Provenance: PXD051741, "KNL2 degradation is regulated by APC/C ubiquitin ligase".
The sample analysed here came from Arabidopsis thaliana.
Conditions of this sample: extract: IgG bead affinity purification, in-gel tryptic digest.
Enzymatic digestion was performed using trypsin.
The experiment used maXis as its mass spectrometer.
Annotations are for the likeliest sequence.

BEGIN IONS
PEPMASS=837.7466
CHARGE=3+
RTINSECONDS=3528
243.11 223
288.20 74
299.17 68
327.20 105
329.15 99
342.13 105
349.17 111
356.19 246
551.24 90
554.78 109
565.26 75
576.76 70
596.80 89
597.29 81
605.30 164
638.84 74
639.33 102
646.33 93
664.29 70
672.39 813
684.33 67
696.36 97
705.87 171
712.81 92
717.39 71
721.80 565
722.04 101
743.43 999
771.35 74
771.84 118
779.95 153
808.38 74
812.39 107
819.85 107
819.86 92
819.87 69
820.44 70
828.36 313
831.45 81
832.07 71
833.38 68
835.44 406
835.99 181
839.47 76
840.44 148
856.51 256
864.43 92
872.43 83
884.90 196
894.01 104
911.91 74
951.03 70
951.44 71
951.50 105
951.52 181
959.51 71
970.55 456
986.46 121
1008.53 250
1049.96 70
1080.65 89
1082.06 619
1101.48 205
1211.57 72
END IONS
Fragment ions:
* 349.17 = y3 +DSK
* 672.39 = y6 +PLL
* 743.43 = y7 +A
* 856.51 = y8 +I
* 970.55 = y9 +N
* 705.87 = y13(2+)
* 986.46 = b9
* 1101.48 = b10 +D
* 551.24 = b10(2+)
* 664.29 = b12(2+) +PE
* 721.80 = b13(2+) +D
* 771.35 = b14(2+) +V
* 828.36 = b15(2+) +N
* 884.90 = b16(2+) +I
* 812.39 = y15-NH3(2+)
* 712.81 = b13-H2O(2+)
* 819.85 = b15-NH3(2+)
* 911.91 = b17-NH3(2+)
* 832.07 = parent-NH3(3+)
* 329.15 = int DVN
* 342.13 = int DPE
* 771.84 = b14(2+) 13C
Best match: IGTDAHLYDDPEDVNIAPLLDSK
Probability: 90%
PTMs: none
Explained intensity: 50%
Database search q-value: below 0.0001
Measured neutral mass: 2510.218 Da